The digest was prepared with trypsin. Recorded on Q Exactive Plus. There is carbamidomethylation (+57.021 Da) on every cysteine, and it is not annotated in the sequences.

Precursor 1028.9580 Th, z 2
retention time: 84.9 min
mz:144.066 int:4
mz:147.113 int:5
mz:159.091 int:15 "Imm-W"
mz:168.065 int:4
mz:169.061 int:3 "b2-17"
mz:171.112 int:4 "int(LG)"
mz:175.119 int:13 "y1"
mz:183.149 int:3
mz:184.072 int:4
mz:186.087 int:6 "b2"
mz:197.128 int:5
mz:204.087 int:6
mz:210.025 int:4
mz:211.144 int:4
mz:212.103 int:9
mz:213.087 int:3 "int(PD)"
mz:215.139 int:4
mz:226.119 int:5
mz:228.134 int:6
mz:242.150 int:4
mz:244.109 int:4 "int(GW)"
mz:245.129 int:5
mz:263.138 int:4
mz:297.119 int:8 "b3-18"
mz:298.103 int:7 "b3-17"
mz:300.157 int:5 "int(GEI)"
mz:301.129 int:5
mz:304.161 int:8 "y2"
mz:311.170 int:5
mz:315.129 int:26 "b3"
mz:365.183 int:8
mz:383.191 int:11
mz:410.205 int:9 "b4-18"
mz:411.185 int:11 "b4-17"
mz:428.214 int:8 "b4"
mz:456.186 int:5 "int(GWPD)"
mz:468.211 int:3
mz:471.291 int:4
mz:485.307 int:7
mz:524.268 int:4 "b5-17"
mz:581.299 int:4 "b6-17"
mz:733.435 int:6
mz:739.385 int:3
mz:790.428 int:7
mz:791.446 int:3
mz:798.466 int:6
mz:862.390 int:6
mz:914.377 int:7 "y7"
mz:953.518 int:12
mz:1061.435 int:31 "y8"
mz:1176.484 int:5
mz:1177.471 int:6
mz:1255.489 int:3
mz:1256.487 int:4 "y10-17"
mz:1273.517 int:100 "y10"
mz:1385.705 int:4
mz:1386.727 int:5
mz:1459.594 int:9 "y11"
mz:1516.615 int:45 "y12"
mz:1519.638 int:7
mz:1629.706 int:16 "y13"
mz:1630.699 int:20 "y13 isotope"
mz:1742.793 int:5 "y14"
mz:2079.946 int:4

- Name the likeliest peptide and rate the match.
  QGEILGWPDFSCSFEER, 99%

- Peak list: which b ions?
  b2, b3 and b4.